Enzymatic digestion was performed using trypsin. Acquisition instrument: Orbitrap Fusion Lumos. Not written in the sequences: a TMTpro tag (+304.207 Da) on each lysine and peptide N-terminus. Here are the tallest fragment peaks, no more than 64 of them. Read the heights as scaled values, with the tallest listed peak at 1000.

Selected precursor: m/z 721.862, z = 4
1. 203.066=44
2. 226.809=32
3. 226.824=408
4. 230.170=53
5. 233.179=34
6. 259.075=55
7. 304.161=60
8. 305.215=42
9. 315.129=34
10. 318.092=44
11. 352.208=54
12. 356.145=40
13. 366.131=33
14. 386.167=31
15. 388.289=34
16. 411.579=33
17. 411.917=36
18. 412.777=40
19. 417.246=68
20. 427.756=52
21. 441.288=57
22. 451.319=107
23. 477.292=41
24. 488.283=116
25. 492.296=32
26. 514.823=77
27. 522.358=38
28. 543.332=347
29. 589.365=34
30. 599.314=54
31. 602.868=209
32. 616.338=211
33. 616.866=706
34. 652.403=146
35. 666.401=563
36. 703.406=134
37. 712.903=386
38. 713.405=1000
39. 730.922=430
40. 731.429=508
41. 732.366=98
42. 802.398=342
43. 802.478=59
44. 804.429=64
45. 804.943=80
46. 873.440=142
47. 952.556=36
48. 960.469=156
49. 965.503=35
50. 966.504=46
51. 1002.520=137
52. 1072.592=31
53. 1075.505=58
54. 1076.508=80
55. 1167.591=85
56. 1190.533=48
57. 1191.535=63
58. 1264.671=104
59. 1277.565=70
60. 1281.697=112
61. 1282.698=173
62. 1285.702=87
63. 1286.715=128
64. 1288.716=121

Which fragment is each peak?
y_2 at 304.16 | y_3 at 417.25 | y_4 at 488.28 | y_5 at 616.34 | y_7 at 802.40 | y_8 at 873.44 | y_9 at 960.47 | y_10 at 1075.51 | y_11 at 1190.53 | y_12 at 1277.57 | b_2^2 at 412.78 | b_3^2 at 441.29 | b_4^2 at 514.82 | b_5^2 at 543.33 | b_6^2 at 616.87 | b_7^2 at 666.40 | b_8^2 at 730.92 | y_5-NH3 at 599.31 | SD internal at 203.07 | ADQ internal at 315.13 | SDD internal at 318.09 | AADQ internal at 386.17 | whole tag at 305.22 | b_8^2 iso1 at 731.43 | y_11 iso1 at 1191.54

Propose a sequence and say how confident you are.
SKGFGFVEM(+15.99)SDDSAADQAIER [99%]